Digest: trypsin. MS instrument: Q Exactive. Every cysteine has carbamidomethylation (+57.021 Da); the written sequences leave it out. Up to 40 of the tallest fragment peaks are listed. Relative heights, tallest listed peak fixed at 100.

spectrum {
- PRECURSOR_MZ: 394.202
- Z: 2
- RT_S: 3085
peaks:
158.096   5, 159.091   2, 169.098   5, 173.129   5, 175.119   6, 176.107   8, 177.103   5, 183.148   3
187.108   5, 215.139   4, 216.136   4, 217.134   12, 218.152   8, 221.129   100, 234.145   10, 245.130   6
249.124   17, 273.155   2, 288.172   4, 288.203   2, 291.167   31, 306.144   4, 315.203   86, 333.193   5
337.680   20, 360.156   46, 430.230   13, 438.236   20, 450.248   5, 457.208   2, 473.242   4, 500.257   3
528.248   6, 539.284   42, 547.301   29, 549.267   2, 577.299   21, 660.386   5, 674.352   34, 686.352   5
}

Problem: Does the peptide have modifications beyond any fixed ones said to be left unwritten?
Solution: None to report.

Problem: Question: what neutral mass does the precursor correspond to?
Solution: 786.389 Da, found by subtracting 1.00728 from the m/z and multiplying the difference by 2.

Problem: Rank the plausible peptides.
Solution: TFTFGSK 0.99

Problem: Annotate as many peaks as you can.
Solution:
ion	m/z
y2-H2O	216.136
a2	221.129
y2	234.145
b2	249.124
y3-H2O	273.155
y3	291.167
int TFG	306.144
y4	438.236
y5	539.284
y6	686.352

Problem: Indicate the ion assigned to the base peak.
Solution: m/z 221.129: a2, the first 2 residues (TF), charge 1+, minus CO.

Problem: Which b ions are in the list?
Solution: b2.

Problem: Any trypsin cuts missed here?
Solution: None present.